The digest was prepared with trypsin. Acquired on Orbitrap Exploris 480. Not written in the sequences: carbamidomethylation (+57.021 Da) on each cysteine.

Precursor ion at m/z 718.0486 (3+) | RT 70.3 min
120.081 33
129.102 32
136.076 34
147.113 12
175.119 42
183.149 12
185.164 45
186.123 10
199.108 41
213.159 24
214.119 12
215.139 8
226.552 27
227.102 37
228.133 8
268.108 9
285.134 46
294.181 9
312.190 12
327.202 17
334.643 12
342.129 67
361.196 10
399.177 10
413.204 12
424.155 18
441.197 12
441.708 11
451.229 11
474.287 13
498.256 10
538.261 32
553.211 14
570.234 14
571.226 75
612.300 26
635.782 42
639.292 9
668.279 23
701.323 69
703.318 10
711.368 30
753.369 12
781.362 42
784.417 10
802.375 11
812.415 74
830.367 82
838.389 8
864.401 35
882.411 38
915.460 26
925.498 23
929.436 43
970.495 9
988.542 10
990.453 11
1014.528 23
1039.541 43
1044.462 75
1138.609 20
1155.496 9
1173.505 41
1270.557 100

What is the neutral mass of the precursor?
Taking the proton mass 1.00728 off the m/z and then multiplying by 3 gives 2151.124 Da.

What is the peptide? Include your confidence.
VLNVDKDMVVNITVNHWR
Certainty: 99%

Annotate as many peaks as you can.
y1 at 175.119, y2 at 361.196, y3 at 498.256, y4 at 612.300, y5 at 711.368, y6 at 812.415, y7 at 925.498, y8 at 1039.541, y9 at 1138.609, y16++ at 970.495, b2 at 213.159, b3 at 327.202, b7 at 784.417, b8 at 915.460, b9 at 1014.528, a2 at 185.164